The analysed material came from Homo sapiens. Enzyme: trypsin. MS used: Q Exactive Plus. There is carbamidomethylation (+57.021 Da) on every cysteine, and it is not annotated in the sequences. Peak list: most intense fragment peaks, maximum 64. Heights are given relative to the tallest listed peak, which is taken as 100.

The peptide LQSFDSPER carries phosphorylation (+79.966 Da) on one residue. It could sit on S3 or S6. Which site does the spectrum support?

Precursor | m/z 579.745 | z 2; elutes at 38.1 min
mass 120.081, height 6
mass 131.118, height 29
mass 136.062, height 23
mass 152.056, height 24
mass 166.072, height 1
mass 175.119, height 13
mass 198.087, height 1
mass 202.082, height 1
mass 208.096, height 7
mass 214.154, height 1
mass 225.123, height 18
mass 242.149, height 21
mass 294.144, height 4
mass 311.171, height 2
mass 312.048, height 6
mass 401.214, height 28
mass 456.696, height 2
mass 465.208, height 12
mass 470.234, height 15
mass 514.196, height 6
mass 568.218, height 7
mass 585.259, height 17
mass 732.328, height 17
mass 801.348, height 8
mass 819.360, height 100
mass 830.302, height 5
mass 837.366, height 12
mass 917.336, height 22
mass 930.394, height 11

The modified residue is S6: LQSFDS(+79.97)PER. Agreement with y4 at 568.218 and y6 at 830.302 is found for S6 but not for S3.

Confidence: 99%
Identified fragments:
m/z 175.119: y1
m/z 401.214: y3
m/z 568.218: y4
m/z 830.302: y6
m/z 917.336: y7
m/z 242.149: b2
m/z 470.234: y4-H3PO4
m/z 585.259: y5-H3PO4
m/z 732.328: y6-H3PO4
m/z 819.360: y7-H3PO4
m/z 514.196: y8-H2O^2
m/z 225.123: b2-NH3
m/z 311.171: b3-H2O
m/z 214.154: a2
m/z 120.081: imm F